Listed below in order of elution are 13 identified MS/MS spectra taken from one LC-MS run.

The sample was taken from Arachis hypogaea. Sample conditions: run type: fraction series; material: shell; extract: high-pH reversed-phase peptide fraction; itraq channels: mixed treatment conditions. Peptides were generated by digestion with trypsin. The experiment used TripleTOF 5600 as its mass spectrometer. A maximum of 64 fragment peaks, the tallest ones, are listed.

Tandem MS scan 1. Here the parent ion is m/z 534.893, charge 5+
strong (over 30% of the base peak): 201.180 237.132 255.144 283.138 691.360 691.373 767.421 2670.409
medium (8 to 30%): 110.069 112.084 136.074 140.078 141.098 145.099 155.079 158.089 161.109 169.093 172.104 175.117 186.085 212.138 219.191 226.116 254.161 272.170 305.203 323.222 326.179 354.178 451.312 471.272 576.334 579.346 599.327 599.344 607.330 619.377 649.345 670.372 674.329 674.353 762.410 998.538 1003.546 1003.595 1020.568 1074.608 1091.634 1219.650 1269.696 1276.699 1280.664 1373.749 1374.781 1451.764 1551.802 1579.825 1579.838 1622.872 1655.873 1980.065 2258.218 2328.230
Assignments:
175.12 → y1
254.16 → y2-18
255.14 → y2-17
272.17 → y2
283.14 → internal PGQ
326.18 → y3-17
354.18 → internal PGQA
471.27 → y5
576.33 → b2
599.33 → y7
607.33 → internal PGQAPR
649.35 → b9^2+
670.37 → y8
674.35 → b3-17
691.37 → b3
762.41 → b4
767.42 → y9
998.54 → b6-17
1003.55 → y11-17
1020.57 → y11
1219.65 → y13
1276.70 → y14
1280.66 → b9-17
1373.75 → y15
1451.76 → b11
1579.83 → b12
1655.87 → y18
1980.07 → y21
2328.23 → b21
2670.41 → precursor
Ranking:
* [iTRAQ8plex]-RDDAPRPGQPGQAPRPAGAGAAPR, probability 0.99
Cleavages seen: 16 of 23
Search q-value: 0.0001
Species: Arachis hypogaea

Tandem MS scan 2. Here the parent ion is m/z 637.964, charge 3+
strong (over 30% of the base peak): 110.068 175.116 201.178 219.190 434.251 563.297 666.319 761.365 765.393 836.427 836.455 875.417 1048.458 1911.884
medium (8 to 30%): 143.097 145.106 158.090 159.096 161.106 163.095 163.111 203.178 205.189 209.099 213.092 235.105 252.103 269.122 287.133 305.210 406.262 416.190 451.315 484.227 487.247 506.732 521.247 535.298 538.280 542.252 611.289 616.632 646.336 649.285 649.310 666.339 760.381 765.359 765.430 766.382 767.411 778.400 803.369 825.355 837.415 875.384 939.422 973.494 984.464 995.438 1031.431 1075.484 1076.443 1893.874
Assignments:
158.09 → y1-17
175.12 → y1
287.13 → y2-17
305.21 → whole tag
406.26 → a1
434.25 → b1
487.25 → y8^2+
535.30 → a2
563.30 → b2
616.63 → precursor-64^3+
646.34 → b3-64
649.29 → y5-17
666.32 → y5
761.37 → b4-64
765.39 → y6
825.36 → b4
836.43 → y7
939.42 → b5
973.49 → y8
1076.44 → b6
1911.88 → precursor
Ranking:
* [iTRAQ8plex]-EEM[Oxidation]DNHAVQSFER, probability 0.99
Cleavages seen: 8 of 12
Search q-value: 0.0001
Species: Arachis hypogaea

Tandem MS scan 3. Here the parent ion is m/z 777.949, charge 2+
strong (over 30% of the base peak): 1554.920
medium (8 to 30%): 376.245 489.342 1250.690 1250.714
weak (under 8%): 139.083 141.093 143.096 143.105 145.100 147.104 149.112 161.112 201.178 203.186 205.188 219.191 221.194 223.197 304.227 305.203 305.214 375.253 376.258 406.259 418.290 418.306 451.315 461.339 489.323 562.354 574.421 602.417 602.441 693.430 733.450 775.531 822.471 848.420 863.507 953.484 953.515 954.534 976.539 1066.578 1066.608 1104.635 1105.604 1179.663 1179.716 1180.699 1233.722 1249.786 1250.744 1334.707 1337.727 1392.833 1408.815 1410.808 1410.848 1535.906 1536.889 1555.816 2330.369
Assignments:
376.25 → b1
451.32 → y1
461.34 → a2
489.34 → b2
562.35 → y2-17
574.42 → a3
602.42 → b3
693.43 → y3
733.45 → b4
822.47 → y4
953.52 → y5
976.54 → b6
1066.58 → y6
1179.66 → y7
Ranking:
* [iTRAQ8plex]-AILMENQK[iTRAQ8plex], probability 0.99
Cleavages seen: 7 of 7
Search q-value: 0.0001
Species: Arachis hypogaea

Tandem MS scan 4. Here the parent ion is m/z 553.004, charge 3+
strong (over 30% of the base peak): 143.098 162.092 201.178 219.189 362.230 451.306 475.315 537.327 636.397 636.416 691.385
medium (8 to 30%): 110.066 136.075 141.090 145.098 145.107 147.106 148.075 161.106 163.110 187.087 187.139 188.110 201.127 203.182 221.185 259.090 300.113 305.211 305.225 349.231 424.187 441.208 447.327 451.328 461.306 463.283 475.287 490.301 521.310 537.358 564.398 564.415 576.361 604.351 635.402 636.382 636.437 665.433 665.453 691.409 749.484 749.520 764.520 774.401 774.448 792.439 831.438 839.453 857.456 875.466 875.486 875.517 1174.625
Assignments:
305.21 → whole tag
362.23 → b1
447.33 → a2
451.31 → y1
475.29 → y6-17^2+
475.32 → b2
564.40 → y2
576.36 → b3
665.45 → y3
691.39 → b4
764.52 → y4
792.44 → b5
875.49 → b6-18
Ranking:
* [iTRAQ8plex]-GITDTTVTLK[iTRAQ8plex], probability 0.99
Cleavages seen: 9 of 9
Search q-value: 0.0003

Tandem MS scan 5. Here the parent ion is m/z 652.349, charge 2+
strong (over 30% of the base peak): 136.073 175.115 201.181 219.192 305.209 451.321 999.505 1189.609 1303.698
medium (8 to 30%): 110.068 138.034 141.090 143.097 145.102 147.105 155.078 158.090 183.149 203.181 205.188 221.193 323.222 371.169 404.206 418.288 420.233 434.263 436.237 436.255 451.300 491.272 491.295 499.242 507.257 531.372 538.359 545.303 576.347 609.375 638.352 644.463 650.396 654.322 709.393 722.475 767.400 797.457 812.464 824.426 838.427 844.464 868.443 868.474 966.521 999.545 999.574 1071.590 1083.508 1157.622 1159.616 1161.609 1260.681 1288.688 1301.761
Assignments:
158.09 → y1-17
436.26 → b1
507.26 → y5
650.40 → b3
654.32 → y6
767.40 → y7
797.46 → b4
868.44 → y8
1303.70 → precursor
Ranking:
* [iTRAQ8plex]-MTLFTGSSR, probability 0.90
Cleavages seen: 4 of 8
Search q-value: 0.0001

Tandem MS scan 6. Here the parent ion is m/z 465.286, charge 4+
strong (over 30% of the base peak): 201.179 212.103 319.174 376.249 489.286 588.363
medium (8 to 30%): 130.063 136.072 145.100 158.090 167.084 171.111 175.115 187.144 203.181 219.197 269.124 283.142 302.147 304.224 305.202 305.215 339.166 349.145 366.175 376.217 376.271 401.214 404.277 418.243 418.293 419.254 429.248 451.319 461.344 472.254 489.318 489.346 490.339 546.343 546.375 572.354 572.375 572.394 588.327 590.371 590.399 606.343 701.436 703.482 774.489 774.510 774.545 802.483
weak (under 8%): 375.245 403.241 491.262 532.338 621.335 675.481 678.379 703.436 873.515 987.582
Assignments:
158.09 → y1-17
283.14 → internal APN
302.15 → y3-17
305.22 → whole tag
319.17 → y3
376.25 → b1
401.21 → y4-17
418.24 → y4
461.34 → a2
472.25 → y5-17
489.29 → y5
489.35 → b2
572.38 → b3-18
701.44 → y7
703.48 → b4
774.51 → b5
802.48 → y8
873.52 → y9
987.58 → y10
Ranking:
* [iTRAQ8plex]-AITLAPNATIVAVGSR, probability 0.99
Cleavages seen: 11 of 15
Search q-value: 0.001
Species: Arachis hypogaea

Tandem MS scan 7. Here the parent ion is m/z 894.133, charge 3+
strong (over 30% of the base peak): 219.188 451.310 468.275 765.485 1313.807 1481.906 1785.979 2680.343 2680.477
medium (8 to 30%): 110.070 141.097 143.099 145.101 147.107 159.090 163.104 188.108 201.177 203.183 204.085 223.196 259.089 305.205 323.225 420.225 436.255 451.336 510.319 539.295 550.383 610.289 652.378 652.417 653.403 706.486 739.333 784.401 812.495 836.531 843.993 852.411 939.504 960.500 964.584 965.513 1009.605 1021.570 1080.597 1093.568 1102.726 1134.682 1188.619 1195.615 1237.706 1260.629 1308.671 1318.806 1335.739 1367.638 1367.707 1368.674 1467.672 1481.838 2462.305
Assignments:
436.26 → b1
451.31 → y1
739.33 → b4
852.41 → b5
965.51 → b6
1195.62 → b8
1313.81 → y6
1367.64 → b10
Ranking:
* [iTRAQ8plex]-MGMDIIETGDPDAFK[iTRAQ8plex]K[iTRAQ8plex], probability 0.90
Cleavages seen: 7 of 15
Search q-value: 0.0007
Species: Arachis hypogaea

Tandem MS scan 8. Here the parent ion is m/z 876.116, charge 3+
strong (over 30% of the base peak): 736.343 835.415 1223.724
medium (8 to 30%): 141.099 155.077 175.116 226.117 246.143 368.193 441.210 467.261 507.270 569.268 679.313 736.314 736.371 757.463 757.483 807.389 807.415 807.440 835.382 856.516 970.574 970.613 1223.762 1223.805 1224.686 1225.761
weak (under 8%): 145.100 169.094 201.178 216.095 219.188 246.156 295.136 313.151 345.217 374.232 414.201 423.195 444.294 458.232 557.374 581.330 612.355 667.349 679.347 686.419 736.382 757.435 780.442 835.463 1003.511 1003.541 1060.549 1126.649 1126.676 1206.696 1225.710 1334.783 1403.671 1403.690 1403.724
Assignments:
175.12 → y1
226.12 → internal QP
246.16 → y2
313.15 → internal PAGS
368.19 → internal PGVN
414.20 → internal NVAE
441.21 → internal SQQP
444.29 → y4
467.26 → internal PGVNV
507.27 → b2
557.37 → y5
569.27 → internal PAGSQQ
612.36 → y12^2+
679.31 → b4
686.42 → y6
736.34 → b5
757.46 → y7
807.42 → a6
835.42 → b6
856.52 → y8
970.57 → y9
1003.51 → b8
1060.55 → y22^2+
1126.65 → y11
1206.70 → y12-17
1223.72 → y12
1403.67 → b12
Ranking:
* [iTRAQ8plex]-SDGDGVPAGSQQPGVNVAELVVAR, probability 0.99
Cleavages seen: 15 of 23
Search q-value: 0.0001
Species: Arachis hypogaea

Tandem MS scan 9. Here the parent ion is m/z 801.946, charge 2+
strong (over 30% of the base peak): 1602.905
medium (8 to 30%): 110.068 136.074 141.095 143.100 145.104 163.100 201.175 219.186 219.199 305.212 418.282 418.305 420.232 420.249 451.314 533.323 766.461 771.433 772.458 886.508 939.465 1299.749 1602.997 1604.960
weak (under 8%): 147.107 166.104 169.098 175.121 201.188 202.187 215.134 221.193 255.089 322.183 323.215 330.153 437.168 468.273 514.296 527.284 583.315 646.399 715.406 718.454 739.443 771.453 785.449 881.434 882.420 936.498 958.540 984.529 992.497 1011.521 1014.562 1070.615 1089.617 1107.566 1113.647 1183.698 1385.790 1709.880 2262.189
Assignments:
175.12 → y1
305.21 → whole tag
420.23 → b1
514.30 → y4
527.28 → y10-17^2+
533.32 → b2
583.32 → y5-18
646.40 → b3
771.43 → y7
1089.62 → b8
1299.75 → b10
1602.91 → precursor
Ranking:
* [iTRAQ8plex]-DLLADGLSPLER, probability 0.90
Cleavages seen: 7 of 11
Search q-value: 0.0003

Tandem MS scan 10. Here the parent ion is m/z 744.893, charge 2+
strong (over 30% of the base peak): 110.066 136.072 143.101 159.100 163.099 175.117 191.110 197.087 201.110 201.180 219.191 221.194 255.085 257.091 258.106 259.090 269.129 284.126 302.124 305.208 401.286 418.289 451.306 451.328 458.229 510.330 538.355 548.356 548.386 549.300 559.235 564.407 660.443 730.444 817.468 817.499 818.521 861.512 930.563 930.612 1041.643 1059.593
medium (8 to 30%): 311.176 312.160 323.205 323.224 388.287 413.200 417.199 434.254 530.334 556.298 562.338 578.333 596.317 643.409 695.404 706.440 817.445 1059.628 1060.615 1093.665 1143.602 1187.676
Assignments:
175.12 → y1
284.13 → b3-18
401.29 → y3
530.33 → y4
559.24 → b5
643.41 → y5
730.44 → y6
817.47 → y7
930.56 → y8
1059.59 → y9
1187.68 → y10
Ranking:
* [Acetyl]-TASQEISSLELLR, probability 0.99
Cleavages seen: 9 of 12
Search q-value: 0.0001

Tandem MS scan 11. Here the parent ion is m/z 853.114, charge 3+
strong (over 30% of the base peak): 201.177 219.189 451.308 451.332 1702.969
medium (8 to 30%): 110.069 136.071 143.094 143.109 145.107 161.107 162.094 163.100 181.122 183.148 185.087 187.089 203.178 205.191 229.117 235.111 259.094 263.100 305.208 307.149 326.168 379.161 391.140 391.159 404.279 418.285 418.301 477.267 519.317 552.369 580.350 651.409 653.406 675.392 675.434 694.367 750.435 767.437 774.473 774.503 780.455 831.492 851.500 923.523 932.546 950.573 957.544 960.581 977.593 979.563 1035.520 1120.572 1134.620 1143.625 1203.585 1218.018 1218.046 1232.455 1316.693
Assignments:
451.33 → y1
580.35 → y2
651.41 → y3
675.39 → b4
774.47 → b5
780.46 → y4
851.50 → y5
932.55 → b7
950.57 → y6
1134.62 → y8-18
1316.69 → b11-18
Ranking:
* [iTRAQ8plex]-EGAIVSASDISAAMVAEAEK[iTRAQ8plex], probability 0.90
Cleavages seen: 9 of 19
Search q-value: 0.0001

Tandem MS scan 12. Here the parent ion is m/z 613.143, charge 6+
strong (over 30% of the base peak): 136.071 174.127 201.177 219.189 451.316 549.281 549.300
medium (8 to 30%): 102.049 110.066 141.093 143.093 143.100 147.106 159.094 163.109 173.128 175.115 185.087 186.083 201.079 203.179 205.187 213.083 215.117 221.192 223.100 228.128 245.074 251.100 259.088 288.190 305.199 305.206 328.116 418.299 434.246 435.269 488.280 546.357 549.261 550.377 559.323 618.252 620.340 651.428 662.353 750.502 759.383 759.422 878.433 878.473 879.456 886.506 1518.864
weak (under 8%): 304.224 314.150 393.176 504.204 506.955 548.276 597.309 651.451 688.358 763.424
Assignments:
434.25 → b1
451.32 → y1
549.28 → b2
550.38 → y2
651.43 → y3
662.35 → b3
750.50 → y4
763.42 → b4
878.43 → b5
Ranking:
* [iTRAQ8plex]-EDITDPDYQNASYVFYDENLNLVTVK[iTRAQ8plex], probability 0.90
Cleavages seen: 9 of 25
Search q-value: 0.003

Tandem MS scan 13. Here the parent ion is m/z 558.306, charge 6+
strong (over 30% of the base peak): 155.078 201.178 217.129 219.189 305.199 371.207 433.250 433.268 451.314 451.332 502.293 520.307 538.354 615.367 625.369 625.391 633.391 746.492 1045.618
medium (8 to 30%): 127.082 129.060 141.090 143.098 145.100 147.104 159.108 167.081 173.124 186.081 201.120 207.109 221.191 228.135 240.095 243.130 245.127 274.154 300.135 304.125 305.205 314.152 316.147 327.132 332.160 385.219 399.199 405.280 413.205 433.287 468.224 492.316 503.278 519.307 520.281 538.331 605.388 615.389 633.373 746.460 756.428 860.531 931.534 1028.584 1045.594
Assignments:
228.14 → internal GGI
314.15 → internal PFS-18
332.16 → internal PFS
405.28 → a1
433.27 → b1
451.31 → y1
492.32 → a2
502.29 → b2-18
503.28 → b2-17
520.31 → b2
538.35 → y2
605.39 → a3
615.37 → b3-18
625.39 → y3
633.39 → b3
746.46 → b4
756.43 → y4
860.53 → b5
931.53 → b6
1028.58 → b8-17
1045.59 → b8
Ranking:
* [iTRAQ8plex]-QSLINAGGIIEQSFLPGPFSVEMSSK[iTRAQ8plex], probability 0.90
Cleavages seen: 11 of 25
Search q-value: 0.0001
Species: Arachis hypogaea